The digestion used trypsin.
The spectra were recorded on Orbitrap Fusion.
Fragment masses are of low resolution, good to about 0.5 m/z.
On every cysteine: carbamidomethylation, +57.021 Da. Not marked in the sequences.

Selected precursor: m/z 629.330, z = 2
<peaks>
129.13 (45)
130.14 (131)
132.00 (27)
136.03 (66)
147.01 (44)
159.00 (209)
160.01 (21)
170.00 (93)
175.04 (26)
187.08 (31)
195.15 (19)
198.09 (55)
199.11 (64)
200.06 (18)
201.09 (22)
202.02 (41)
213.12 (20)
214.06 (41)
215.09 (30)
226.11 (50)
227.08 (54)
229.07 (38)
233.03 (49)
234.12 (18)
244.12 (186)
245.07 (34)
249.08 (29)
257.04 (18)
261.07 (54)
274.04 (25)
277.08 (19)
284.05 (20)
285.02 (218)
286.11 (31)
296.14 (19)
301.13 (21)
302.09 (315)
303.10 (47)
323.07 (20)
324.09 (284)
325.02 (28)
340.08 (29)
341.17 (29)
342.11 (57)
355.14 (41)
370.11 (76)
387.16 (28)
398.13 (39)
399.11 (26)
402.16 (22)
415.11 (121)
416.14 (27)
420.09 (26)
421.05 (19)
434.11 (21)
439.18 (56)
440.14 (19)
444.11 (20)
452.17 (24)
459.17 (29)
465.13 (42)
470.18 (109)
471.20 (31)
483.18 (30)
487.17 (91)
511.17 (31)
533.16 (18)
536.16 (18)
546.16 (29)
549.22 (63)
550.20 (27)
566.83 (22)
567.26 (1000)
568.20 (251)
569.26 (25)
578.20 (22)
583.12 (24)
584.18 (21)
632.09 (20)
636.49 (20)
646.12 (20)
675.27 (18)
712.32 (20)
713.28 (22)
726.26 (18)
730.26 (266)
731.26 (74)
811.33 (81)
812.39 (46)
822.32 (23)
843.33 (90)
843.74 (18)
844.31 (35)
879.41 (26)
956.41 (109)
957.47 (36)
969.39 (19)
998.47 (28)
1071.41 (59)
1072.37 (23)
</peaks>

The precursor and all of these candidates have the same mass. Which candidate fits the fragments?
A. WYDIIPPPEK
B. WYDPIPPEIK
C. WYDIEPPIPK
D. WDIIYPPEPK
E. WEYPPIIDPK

Selected: D, WDIIYPPEPK. Per candidate, the matched b and y ions number 9 for A, 7 for B, 7 for C, 12 for D and 5 for E.

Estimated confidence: 99%
Identified fragments: 136.03 -> immonium Y, 147.01 -> y(1), 226.11 -> y(2)-H2O, 227.08 -> y(2)-NH3, 244.12 -> y(2), 274.04 -> a(2), 285.02 -> b(2)-NH3, 302.09 -> b(2), 355.14 -> y(3)-H2O, 387.16 -> a(3), 415.11 -> b(3), 416.14 -> b(3) 13C, 452.17 -> y(4)-H2O, 470.18 -> y(4), 471.20 -> y(4) 13C, 549.22 -> y(5)-H2O, 567.26 -> y(5), 568.20 -> y(5) 13C, 712.32 -> y(6)-H2O, 713.28 -> y(6)-NH3, 730.26 -> y(6), 731.26 -> y(6) 13C, 843.33 -> y(7), 956.41 -> y(8), 957.47 -> y(8) 13C, 1071.41 -> y(9), 1072.37 -> y(9) 13C